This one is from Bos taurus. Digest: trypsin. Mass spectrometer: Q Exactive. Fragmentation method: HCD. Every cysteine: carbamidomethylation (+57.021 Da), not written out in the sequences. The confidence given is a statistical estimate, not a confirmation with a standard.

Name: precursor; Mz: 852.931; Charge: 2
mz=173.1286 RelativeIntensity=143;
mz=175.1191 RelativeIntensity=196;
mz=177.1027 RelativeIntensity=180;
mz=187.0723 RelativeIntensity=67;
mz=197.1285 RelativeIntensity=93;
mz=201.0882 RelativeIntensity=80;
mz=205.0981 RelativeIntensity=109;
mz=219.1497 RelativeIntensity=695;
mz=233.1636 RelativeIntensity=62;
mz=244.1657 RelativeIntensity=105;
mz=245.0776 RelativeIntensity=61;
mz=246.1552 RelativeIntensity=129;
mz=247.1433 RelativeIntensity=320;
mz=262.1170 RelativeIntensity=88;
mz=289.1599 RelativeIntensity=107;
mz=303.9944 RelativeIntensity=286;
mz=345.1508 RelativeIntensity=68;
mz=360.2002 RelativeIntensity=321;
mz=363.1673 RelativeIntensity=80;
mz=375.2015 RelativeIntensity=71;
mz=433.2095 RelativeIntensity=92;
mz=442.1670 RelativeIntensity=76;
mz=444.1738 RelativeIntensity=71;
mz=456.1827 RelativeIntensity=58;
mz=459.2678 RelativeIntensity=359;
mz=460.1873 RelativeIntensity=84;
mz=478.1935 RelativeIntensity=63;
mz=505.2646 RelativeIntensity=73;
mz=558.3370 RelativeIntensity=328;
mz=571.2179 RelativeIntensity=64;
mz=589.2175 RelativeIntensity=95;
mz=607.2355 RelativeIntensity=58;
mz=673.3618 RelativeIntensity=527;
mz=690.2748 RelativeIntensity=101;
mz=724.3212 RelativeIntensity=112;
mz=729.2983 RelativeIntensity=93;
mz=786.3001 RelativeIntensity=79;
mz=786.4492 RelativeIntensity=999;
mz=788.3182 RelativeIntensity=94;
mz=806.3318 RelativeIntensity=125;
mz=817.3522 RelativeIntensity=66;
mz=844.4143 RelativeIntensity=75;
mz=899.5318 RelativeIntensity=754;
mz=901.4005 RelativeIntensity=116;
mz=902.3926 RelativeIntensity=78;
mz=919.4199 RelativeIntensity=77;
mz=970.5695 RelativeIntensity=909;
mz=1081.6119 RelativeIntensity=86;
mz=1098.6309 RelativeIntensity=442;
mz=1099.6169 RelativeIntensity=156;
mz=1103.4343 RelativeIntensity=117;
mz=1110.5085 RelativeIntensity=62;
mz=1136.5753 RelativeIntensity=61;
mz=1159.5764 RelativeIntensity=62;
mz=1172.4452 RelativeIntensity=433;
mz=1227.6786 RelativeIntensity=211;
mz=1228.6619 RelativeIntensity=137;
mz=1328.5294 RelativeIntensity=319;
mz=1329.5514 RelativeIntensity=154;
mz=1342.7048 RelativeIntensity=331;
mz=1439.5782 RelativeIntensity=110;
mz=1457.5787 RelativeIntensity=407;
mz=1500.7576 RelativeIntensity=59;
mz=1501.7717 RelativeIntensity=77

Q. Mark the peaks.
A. 175.1191 -> y1; 177.1027 -> a2; 205.0981 -> b2; 245.0776 -> int(DE); 262.1170 -> b3; 289.1599 -> y2; 360.2002 -> y3; 363.1673 -> b4; 444.1738 -> int(DEQA); 459.2678 -> y4; 460.1873 -> b5-H2O; 478.1935 -> b5; 558.3370 -> y5; 607.2355 -> b6; 673.3618 -> y6; 786.4492 -> y7; 788.3182 -> b8-H2O; 806.3318 -> b8; 844.4143 -> prec-NH3++; 899.5318 -> y8; 901.4005 -> b9-H2O; 902.3926 -> b9-NH3; 919.4199 -> b9; 970.5695 -> y9; 1081.6119 -> y10-NH3; 1098.6309 -> y10; 1227.6786 -> y11; 1342.7048 -> y12; 1500.7576 -> y14; 1501.7717 -> y14 iso1

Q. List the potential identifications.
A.
1. GFGTDEQAIIDVVANR - very high

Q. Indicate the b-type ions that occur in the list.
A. b2, b3, b4, b5, b6, b8 and b9.

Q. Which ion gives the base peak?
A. The ion y7 gives the peak at m/z 786.4492; it corresponds to the last 7 residues (IDVVANR), charge 1+.

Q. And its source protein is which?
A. Annexin A7 (ANXA7, P20072), residues 175 to 190.